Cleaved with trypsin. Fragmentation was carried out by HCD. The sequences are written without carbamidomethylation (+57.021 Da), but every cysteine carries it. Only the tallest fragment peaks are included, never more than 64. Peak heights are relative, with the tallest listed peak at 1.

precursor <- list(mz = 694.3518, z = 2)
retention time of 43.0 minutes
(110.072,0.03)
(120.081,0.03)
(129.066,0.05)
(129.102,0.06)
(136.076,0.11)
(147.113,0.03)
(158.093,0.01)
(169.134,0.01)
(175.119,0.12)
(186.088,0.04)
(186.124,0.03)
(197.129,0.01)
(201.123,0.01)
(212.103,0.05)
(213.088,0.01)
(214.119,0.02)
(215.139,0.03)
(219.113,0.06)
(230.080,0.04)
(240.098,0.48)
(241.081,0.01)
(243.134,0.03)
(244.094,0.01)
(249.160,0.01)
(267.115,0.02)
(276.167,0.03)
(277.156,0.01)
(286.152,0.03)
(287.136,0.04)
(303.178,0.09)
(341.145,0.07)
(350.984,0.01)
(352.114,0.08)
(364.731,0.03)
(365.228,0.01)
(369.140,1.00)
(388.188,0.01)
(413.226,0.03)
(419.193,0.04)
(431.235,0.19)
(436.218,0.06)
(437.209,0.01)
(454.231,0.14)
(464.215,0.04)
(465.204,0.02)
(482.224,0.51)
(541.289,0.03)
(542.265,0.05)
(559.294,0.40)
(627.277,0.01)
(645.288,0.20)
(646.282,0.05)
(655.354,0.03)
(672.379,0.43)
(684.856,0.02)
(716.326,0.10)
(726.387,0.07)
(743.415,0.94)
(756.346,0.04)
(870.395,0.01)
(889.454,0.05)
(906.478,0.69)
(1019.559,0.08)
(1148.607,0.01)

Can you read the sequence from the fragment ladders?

In neutral form, the 2+ precursor at m/z 694.3518 has a mass of 1386.689 Da.

The y series goes from the C-terminus, and its starting value is water plus a proton (19.018):
y1 175.119: +156.101 = R
y2 303.178: +128.059 = Q
y3 431.235: +128.057 = Q
y4 559.294: +128.059 = Q
y5 672.379: +113.085 = L/I
y6 743.415: +71.036 = A
y7 906.478: +163.063 = Y
y8 1019.559: +113.081 = L/I
y9 1148.607: +129.048 = E
From: last y ion; to: whole peptide (MH+); difference: 239.09 = an unassigned stretch

The b ladder begins at 1.007 (a proton) and is read from the N-terminus:
b 240.098: +239.091 = an unassigned stretch
b 369.140: +129.042 = E
b 482.224: +113.084 = L/I
b 645.288: +163.064 = Y
b 716.326: +71.038 = A

These singly charged ions give only part of the sequence: {239.091}ELYALQQQR. L = Leu or Ile.

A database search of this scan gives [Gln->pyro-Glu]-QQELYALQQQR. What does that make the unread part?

239.091 Da is [Gln->pyro-Glu]-QQ, whose residues add up to 239.091.
Calculated mass 1386.689 Da; observed 1386.689 Da.

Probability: 99%
Labelled peaks: 136.08 [imm. Y], 158.09 [y1-NH3], 175.12 [y1], 212.10 [a2], 215.14 [internal EL-CO], 240.10 [b2], 243.13 [internal EL], 249.16 [internal LY-CO], 277.16 [internal LY], 286.15 [y2-NH3], 303.18 [y2], 341.15 [a3], 352.11 [b3-NH3], 369.14 [b3], 413.23 [y3-H2O], 431.24 [y3], 454.23 [a4], 464.22 [b4-H2O], 482.22 [b4], 542.27 [y4-NH3], 559.29 [y4], 627.28 [b5-H2O], 645.29 [b5], 655.35 [y5-NH3], 672.38 [y5], 716.33 [b6], 726.39 [y6-NH3], 743.42 [y6], 889.45 [y7-NH3], 906.48 [y7], 1019.56 [y8], 1148.61 [y9]